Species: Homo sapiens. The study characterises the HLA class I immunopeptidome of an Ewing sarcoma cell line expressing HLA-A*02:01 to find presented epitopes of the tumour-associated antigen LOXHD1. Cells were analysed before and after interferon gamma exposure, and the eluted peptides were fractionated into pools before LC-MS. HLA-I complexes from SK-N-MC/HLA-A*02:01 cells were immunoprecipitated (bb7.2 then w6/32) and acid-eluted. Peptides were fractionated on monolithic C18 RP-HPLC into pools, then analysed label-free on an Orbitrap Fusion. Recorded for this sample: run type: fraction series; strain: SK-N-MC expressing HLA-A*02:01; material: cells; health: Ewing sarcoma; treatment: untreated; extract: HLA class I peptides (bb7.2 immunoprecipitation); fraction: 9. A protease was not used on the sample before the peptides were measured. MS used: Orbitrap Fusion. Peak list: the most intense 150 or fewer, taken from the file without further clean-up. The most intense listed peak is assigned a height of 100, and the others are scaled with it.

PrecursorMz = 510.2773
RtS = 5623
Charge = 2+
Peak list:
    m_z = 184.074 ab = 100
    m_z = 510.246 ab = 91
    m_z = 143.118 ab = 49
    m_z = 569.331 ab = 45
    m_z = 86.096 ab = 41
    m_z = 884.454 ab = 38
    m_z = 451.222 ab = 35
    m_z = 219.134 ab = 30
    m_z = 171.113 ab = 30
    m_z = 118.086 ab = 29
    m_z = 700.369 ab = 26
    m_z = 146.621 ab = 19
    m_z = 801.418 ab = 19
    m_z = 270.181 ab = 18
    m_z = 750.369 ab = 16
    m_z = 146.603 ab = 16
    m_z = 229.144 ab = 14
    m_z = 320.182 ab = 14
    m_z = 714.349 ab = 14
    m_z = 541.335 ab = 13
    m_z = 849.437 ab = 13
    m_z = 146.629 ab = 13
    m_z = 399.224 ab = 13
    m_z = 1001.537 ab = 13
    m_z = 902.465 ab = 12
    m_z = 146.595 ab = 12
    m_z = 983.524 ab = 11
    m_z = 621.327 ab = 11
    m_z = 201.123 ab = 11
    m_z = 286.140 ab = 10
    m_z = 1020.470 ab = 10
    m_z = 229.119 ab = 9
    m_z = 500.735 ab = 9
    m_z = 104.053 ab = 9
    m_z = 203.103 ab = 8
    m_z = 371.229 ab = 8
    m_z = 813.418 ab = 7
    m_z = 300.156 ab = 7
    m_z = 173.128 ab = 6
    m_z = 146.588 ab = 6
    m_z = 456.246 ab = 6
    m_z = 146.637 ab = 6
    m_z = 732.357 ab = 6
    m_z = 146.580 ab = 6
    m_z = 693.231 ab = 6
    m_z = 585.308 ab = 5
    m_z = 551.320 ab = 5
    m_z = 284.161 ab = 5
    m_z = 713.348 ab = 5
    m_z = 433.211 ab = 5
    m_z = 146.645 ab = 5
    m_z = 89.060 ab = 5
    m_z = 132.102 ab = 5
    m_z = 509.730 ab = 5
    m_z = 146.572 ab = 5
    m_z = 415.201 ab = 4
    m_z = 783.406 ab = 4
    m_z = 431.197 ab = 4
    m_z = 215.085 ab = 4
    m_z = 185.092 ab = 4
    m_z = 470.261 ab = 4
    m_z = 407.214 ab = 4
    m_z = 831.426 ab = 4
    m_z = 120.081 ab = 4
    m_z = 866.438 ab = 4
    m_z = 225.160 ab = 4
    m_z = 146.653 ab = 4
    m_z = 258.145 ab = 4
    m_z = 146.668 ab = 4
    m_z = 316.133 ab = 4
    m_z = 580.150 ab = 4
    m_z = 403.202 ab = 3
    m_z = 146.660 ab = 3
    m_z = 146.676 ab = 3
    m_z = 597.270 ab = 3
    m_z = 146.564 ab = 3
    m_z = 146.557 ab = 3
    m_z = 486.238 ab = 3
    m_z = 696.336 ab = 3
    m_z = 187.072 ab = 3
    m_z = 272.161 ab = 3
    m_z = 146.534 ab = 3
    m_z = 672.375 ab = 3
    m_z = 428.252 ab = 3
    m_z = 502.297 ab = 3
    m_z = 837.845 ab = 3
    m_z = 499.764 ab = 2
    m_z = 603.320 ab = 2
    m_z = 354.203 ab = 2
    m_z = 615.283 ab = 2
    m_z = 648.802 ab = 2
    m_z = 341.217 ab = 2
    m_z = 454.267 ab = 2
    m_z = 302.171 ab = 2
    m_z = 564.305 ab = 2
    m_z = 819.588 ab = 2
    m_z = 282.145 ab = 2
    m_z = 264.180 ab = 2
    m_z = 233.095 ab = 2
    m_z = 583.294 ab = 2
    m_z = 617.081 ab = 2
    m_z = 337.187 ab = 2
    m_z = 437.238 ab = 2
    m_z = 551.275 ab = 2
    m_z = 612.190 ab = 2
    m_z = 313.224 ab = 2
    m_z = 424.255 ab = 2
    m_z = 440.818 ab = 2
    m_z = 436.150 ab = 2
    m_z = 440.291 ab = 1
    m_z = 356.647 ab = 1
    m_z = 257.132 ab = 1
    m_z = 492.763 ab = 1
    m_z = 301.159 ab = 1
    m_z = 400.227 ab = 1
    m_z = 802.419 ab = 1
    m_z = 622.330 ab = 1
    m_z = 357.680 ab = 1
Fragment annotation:
- y1, 118.086
- y2, 219.134
- y3, 320.182
- y4, 451.222
- y5, 564.305
- y6, 621.327
- y7, 750.369
- y8, 849.437
- b2, 171.113
- b3, 270.181
- b4, 399.224
- b5, 456.246
- b6, 569.331
- b7, 700.369
- b8, 801.418
- b9, 902.465
- y2-H2O, 201.123
- y3-H2O, 302.171
- y4-H2O, 433.211
- y6-H2O, 603.320
- y7-H2O, 732.357
- y8-H2O, 831.426
- b6-H2O, 551.320
- b8-H2O, 783.406
- b9-H2O, 884.454
- a2, 143.118
- a4, 371.229
- a5, 428.252
- a6, 541.335
- a7, 672.375
- internal TT-H2O, 185.092
- internal EG, 187.072
- internal TT, 203.103
- internal MT-H2O, 215.085
- internal VE, 229.119
- internal MT, 233.095
- internal EGL-H2O, 282.145
- internal VEG, 286.140
- internal EGL, 300.156
- internal GLMT, 403.202
- internal EGLM, 431.197
- immonium L/I, 86.096
- immonium M, 104.053
- internal EGL M+1, 301.159
- b4 M+1, 400.227
- y6 M+1, 622.330
- b8 M+1, 802.419
Top hit: GIVEGLMTTV 0.99
Formula: C44H78N10O15S
Precursor mass error: +3.1 ppm
Explained intensity: 53%
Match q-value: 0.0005